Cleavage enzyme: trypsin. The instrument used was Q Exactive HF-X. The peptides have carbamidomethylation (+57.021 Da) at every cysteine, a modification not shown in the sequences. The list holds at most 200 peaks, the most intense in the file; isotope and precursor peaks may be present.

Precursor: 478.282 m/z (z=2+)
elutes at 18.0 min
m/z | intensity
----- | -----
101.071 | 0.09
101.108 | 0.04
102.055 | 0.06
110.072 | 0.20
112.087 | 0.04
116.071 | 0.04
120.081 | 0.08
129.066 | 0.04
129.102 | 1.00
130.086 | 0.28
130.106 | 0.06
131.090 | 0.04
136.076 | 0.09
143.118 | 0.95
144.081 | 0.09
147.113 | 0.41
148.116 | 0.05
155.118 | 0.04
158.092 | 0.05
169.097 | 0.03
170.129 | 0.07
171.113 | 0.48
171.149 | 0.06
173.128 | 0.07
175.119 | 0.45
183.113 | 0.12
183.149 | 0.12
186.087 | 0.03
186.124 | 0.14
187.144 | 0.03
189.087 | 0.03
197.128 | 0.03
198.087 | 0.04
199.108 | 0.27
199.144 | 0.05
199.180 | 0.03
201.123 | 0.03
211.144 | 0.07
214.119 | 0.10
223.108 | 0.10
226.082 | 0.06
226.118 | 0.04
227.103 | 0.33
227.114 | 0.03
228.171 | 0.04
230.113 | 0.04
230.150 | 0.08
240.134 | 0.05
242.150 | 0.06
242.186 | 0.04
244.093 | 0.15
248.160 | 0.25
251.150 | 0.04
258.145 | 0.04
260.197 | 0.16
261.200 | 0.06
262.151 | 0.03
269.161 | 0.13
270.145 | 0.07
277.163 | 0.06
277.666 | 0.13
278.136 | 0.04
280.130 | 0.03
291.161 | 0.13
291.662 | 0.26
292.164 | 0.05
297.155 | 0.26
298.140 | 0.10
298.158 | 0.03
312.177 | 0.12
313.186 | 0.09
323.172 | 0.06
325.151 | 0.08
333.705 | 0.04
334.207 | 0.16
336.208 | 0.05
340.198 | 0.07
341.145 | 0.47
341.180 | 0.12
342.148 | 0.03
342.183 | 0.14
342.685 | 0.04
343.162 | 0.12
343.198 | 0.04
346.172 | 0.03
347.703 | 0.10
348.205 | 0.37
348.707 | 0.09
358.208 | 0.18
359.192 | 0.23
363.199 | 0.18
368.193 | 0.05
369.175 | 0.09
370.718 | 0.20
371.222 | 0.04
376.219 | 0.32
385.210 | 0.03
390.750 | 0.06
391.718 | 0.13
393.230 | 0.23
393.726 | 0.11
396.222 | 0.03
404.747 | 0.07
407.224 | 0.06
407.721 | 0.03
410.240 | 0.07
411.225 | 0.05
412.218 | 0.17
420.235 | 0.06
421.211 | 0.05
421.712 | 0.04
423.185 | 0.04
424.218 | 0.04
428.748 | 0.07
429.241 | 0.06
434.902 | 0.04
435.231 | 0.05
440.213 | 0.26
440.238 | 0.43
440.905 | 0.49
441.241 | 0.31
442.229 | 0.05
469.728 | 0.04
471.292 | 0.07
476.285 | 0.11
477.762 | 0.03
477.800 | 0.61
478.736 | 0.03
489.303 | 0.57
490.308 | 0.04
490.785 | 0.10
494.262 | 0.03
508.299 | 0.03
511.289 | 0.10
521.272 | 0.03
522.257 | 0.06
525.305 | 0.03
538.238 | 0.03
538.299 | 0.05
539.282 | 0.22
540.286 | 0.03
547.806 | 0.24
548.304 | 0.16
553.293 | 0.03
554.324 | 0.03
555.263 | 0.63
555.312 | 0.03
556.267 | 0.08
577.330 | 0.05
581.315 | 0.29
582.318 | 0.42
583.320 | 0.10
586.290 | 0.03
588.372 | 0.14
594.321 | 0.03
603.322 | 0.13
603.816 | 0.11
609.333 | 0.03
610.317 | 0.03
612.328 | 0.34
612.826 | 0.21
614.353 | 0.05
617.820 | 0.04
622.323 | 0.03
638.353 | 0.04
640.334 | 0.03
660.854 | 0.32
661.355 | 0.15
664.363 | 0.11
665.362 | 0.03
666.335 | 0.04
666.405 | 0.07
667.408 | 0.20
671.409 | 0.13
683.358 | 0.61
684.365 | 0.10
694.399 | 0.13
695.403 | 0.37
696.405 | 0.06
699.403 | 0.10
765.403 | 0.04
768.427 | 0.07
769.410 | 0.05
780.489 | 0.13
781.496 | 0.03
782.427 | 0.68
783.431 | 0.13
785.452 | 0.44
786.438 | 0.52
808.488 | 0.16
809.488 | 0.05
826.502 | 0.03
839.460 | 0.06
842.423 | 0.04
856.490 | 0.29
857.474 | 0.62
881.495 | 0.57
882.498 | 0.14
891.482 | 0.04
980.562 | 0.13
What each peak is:
y1	147.113
y2	248.160
y3	376.219
y4	489.303
y5	588.372
y6	671.409
y6^2+	336.208
y7	785.452
y7^2+	393.230
y8	856.490
y8^2+	428.748
b2	171.113
b4	368.193
y1-H2O	129.102
y1-NH3	130.086
y2-H2O	230.150
y3-H2O	358.208
y3-NH3	359.192
y4-H2O	471.292
y7-NH3	768.427
y8-NH3	839.460
y8-NH3^2+	420.235
a2	143.118
a4	340.198
int NT(-18.01)V	297.155
int IQT	343.198
int NT(-18.01)VI	410.240
immonium Q	101.071
immonium K	101.108
y1-H2O M+1	130.106
y1-NH3 M+1	131.090
y1 M+1	148.116
int NT(-18.01)V M+1	298.158
y4 M+1	490.308
Proposed peptide: VANT(-18.01)VIQTK (prob. 90%)
Formula: C42H74N12O13 | Calculated mass: 954.5498 Da | Explained intensity: 26% | Cleavages seen: 8 of 8 | Order not shown by the fragments: none